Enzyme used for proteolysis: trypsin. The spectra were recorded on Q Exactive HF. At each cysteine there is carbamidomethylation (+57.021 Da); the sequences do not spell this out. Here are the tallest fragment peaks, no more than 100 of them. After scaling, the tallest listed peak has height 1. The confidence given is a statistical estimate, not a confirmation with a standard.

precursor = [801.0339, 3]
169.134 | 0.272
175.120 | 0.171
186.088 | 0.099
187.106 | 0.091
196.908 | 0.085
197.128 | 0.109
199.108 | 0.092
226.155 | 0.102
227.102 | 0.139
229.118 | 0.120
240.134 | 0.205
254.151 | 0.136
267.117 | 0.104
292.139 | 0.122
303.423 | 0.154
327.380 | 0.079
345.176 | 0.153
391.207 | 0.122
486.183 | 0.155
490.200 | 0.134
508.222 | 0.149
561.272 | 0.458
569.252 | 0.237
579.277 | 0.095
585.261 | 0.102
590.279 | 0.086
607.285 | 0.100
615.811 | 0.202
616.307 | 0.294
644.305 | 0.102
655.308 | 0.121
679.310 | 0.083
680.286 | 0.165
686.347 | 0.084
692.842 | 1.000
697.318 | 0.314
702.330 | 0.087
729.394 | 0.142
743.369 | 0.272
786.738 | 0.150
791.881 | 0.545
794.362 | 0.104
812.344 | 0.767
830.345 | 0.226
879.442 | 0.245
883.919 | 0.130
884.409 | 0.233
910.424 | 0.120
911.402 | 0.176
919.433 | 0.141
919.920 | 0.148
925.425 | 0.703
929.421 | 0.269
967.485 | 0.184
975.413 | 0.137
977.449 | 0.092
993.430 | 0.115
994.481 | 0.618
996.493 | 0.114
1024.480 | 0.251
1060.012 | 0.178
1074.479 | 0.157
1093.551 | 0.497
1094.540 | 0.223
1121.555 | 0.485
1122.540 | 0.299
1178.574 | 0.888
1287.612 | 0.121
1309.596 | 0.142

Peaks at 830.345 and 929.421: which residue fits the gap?
The gap equals 99.076 and corresponds to valine (V), which has a residue mass of 99.068.

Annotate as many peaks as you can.
569.25 is y5, 697.32 is y6 +Q, 812.34 is y7 +D, 925.43 is y8 +I, 1024.48 is y9 +V, 1121.56 is y10 +P, 561.27 is y10 2+, 1178.57 is y11 +G, 1309.60 is y12 +M, 655.31 is y12 2+, 187.11 is b2 +VS, 345.18 is b4 +AS, 830.35 is b9, 929.42 is b10 +V, 679.31 is y6-H2O, 680.29 is y6-NH3, 240.13 is b3-H2O, 911.40 is b10-H2O, 1074.48 is b11-H2O, 254.15 is int. GPV, 486.18 is int. PDSAD

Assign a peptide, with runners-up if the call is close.
1. VSASPDSADVYMGPVIDQGSYDK | 0.99

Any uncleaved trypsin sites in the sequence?
None present.

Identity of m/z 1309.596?
For m/z 1309.596, the assignment is y12: the last 12 residues (MGPVIDQGSYDK), charge 1+.

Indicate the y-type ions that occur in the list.
y5, y6, y7, y8, y9, y10, y11 and y12.

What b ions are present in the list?
b2, b4, b9 and b10.